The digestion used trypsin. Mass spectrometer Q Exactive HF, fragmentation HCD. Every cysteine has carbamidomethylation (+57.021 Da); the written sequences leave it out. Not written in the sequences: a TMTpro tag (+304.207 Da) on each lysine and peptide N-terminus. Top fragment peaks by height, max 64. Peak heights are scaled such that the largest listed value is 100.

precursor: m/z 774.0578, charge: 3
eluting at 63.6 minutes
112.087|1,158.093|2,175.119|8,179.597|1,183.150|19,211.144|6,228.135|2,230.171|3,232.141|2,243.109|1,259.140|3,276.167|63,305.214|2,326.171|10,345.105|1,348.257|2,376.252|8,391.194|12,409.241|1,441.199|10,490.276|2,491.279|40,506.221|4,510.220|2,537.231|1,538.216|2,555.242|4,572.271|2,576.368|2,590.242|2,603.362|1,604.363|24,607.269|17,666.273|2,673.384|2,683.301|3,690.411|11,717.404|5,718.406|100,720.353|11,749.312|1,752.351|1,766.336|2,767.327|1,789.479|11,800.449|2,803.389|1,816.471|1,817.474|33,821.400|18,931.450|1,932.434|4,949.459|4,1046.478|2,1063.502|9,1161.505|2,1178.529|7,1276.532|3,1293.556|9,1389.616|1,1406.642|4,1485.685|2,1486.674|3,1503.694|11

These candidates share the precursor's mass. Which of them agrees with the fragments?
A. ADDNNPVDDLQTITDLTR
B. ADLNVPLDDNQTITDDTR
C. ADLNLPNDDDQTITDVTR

Select B (ADLNVPLDDNQTITDDTR). b and y ions matched to peaks: 7 for A, 19 for B and 6 for C.

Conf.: 0.99
Peak labels: 112.087 (imm. R-NH3), 158.093 (y1-NH3), 175.119 (y1), 183.150 (internal-PL-CO), 211.144 (internal-PL), 228.135 (internal-LN), 243.109 (internal-NQ), 259.140 (y2-NH3), 276.167 (y2), 305.214 (tag ion), 326.171 (internal-PLD), 345.105 (internal-DDN), 348.257 (a1), 376.252 (b1), 391.194 (y3), 441.199 (internal-PLDD), 491.279 (b2), 506.221 (y4), 555.242 (internal-PLDDN), 576.368 (a3), 590.242 (y5-NH3), 604.363 (b3), 607.269 (y5), 683.301 (internal-PLDDNQ), 690.411 (a4), 718.406 (b4), 720.353 (y6), 752.351 (y13++), 789.479 (a5), 800.449 (b5-NH3), 803.389 (y7-H2O), 817.474 (b5), 821.400 (y7), 931.450 (y8-H2O), 932.434 (y8-NH3), 949.459 (y8), 1046.478 (y9-NH3), 1063.502 (y9), 1161.505 (y10-NH3), 1178.529 (y10), 1276.532 (y11-NH3), 1293.556 (y11), 1389.616 (y12-NH3), 1406.642 (y12), 1485.685 (y13-H2O), 1486.674 (y13-NH3), 1503.694 (y13)